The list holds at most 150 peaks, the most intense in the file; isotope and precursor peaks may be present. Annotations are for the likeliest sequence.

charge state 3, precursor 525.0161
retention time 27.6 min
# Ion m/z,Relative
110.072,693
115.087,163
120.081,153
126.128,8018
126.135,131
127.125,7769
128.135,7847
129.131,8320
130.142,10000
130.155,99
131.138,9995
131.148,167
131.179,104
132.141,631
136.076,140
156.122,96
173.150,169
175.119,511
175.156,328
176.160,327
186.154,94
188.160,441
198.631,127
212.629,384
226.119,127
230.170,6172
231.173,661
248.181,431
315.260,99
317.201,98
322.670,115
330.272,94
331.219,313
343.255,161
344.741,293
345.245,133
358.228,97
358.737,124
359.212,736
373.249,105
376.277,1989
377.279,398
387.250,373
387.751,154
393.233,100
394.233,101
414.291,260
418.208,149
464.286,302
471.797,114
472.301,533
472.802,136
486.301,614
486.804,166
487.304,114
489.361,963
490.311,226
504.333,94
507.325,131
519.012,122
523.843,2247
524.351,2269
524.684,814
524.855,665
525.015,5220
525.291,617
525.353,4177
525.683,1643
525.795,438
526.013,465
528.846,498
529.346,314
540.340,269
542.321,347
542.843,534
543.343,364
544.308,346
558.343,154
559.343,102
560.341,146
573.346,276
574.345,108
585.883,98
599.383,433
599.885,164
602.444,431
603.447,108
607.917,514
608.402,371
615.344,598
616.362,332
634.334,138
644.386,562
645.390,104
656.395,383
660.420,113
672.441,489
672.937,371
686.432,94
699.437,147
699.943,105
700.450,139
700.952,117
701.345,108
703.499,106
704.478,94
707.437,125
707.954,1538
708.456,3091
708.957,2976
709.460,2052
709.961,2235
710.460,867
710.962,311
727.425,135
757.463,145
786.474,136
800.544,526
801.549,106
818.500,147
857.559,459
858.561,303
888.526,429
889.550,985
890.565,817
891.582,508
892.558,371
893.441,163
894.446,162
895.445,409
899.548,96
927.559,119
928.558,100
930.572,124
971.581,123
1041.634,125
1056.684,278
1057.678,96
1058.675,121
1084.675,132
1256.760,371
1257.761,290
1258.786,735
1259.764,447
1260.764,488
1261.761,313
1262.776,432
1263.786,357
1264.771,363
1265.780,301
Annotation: [(126.128, "reporter ion"), (126.135, "reporter ion"), (127.125, "reporter ion"), (128.135, "reporter ion"), (129.131, "reporter ion"), (130.142, "reporter ion"), (131.138, "reporter ion"), (131.148, "reporter ion"), (132.141, "reporter ion 13C"), (230.170, "intact tag"), (231.173, "intact tag 13C"), (331.219, "a1+"), (358.737, "b2++"), (359.212, "b1+"), (376.277, "y1+"), (377.279, "y1+ 13C"), (387.250, "b3++"), (387.751, "b3++ 13C"), (486.301, "b5++"), (486.804, "b5++ 13C"), (487.304, "b5++ 13C2"), (489.361, "y2+"), (519.012, "parent-H2O+++"), (525.015, "parent+++"), (525.353, "parent+++ 13C"), (525.683, "parent+++ 13C2"), (526.013, "parent+++ 13C3"), (542.843, "b6++"), (543.343, "b6++ 13C"), (599.383, "b7++"), (599.885, "b7++ 13C"), (602.444, "y3+"), (603.447, "y3+ 13C"), (607.917, "y7++"), (699.437, "b2-NH3+"), (703.499, "y4+"), (800.544, "y5+"), (801.549, "y5+ 13C"), (857.559, "y6+"), (858.561, "y6+ 13C"), (971.581, "b5+"), (1056.684, "a6+"), (1057.678, "a6+ 13C"), (1058.675, "a6+ 13C2"), (1084.675, "b6+")]
What it could be: {"[+229.1629]-EK[+229.1629]GPTLLK[+229.1629]": "99%"}
Chemical formula: C64[13C]12H132N13[15N]3O18
Matched intensity: 65%
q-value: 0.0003
Source protein: Ribosome-binding protein 1 (RRBP1, Q9P2E9)
Residues: 1091-1098
Order taken from the database: none

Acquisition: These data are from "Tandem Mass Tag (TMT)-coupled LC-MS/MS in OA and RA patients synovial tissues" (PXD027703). The sample was obtained from Homo sapiens. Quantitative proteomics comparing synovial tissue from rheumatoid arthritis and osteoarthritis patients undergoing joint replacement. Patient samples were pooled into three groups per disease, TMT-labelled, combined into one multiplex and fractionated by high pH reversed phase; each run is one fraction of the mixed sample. Experimental condition: run type: fraction series; material: synovial tissue; mixed groups: rheumatoid arthritis pools and osteoarthritis pools; extract: high pH reversed-phase peptide fraction. Proteolysis was carried out with trypsin. Fragment spectra were generated by HCD and measured on Q Exactive.